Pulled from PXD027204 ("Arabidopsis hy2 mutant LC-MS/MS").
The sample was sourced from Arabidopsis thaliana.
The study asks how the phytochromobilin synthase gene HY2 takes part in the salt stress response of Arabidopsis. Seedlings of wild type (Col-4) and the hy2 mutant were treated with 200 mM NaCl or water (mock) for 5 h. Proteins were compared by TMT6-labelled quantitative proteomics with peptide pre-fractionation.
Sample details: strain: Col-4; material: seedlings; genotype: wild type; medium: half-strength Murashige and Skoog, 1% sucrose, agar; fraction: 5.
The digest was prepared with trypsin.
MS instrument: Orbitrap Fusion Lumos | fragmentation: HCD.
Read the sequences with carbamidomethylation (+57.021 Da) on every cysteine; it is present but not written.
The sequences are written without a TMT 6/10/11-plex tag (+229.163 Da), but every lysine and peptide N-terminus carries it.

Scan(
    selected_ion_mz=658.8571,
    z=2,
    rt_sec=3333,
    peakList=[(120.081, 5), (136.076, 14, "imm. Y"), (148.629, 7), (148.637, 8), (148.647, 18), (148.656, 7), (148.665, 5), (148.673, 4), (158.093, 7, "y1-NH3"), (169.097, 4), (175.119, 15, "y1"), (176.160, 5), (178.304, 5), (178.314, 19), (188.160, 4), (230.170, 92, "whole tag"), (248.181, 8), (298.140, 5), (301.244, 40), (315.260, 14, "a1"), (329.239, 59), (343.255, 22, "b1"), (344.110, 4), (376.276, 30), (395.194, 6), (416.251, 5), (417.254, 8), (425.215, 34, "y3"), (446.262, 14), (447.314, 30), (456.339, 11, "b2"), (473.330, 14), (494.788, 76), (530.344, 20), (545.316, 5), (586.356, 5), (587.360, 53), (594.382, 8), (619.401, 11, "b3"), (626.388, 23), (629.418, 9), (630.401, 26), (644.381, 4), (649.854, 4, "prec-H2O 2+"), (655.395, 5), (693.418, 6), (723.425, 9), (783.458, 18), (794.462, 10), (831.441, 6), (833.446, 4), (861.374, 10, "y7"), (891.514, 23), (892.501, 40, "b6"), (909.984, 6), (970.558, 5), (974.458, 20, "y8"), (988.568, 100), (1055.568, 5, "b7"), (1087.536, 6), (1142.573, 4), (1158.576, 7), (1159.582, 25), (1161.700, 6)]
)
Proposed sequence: ILYTGDYSR
Probability correct: 0.99
Molecular formula: C57[13C]4H94N13[15N]O18 | Theoretical neutral mass: 1315.6975 Da | Precursor mass error: +1.6 ppm | Explained intensity: 28% | Cleavages seen: 6 of 8 | Order not shown by the fragments: T4-D6
Likely co-fragmented peptide: VPPAEFAK [z=2] - 376.276 y1; 447.314 y2; 594.382 b4; 723.425 b5; 794.462 y5; 891.514 y6; 988.568 y7